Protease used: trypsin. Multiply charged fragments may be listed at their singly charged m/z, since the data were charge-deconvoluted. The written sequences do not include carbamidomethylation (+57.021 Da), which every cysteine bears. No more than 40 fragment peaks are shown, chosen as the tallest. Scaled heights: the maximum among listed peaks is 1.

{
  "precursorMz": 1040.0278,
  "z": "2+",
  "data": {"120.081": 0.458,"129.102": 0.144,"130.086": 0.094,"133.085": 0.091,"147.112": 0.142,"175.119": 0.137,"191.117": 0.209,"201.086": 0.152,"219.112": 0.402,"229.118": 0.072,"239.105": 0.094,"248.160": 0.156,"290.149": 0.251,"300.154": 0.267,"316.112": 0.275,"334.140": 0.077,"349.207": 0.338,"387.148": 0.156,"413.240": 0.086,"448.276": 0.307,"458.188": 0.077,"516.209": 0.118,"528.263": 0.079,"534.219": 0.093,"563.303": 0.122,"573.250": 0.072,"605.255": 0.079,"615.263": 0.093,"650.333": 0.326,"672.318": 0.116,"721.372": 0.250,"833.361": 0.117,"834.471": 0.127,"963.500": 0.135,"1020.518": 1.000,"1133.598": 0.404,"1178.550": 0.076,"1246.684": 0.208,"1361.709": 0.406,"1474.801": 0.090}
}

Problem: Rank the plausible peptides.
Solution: FAAEDALDLIGELASDVTTK, probability 99%

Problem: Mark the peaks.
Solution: y10 at 1020.518, Imm-F at 120.081, y13 at 1361.709, y11 at 1133.598, b2 at 219.112, y3 at 349.207, y6 at 650.333, y4 at 448.276, int. AED at 316.112, int. DAL at 300.154, b3 at 290.149, y7 at 721.372, a2 at 191.117, y12 at 1246.684, y2 at 248.160, int. AAED at 387.148, int. AE at 201.086, y1-18 at 129.102, y1 at 147.112, y9 at 963.500, y5 at 563.303, b5-18 at 516.209, b8 at 833.361, y1-17 at 130.086, b5 at 534.219, y14 at 1474.801, int. ALDL at 413.240, b6 at 605.255, int. LD at 229.118

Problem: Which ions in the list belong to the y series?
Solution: y1, y2, y3, y4, y5, y6, y7, y9, y10, y11, y12, y13 and y14.